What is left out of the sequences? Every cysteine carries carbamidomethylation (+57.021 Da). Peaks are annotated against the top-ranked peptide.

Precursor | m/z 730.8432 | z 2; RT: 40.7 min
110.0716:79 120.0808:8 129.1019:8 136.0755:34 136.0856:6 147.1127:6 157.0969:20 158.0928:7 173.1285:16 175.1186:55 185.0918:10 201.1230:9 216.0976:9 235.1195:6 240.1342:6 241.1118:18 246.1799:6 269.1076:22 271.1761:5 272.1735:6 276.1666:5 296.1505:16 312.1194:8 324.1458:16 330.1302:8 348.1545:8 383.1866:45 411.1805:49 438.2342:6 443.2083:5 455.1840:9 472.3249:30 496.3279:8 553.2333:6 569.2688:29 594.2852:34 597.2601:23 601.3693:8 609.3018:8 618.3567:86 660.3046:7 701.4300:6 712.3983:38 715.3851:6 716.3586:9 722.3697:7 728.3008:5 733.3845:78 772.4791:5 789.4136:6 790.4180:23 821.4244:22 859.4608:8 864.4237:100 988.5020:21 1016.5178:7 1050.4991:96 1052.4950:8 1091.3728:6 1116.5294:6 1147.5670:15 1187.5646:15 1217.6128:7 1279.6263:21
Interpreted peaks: 110.0716 (H immonium) | 158.0928 (y1-17) | 173.1285 (internal VT-28) | 175.1186 (y1) | 201.1230 (internal VT) | 241.1118 (internal MH-28) | 269.1076 (internal MH) | 276.1666 (y2) | 296.1505 (internal HW-28) | 324.1458 (internal HW) | 383.1866 (a4) | 411.1805 (b4) | 455.1840 (internal MHW) | 569.2688 (a5) | 594.2852 (y10^2) | 597.2601 (b5) | 618.3567 (y6) | 716.3586 (y7-17) | 728.3008 (b6) | 733.3845 (y7) | 864.4237 (y8) | 1050.4991 (y9) | 1187.5646 (y10)
Rank 1: AAMHWMDGSVVTR (99%)
Molecular formula: C62H97N19O18S2; Calculated monoisotopic mass: 1459.6700 Da; Matched intensity: 65%; Cleavages seen: 7 of 12; Protein: Vitamin K-dependent protein Z (PROZ, P22891); Stretches of unproven order: A1-M3, G8-V11

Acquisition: Sample: Homo sapiens. Fragmentation mode: HCD.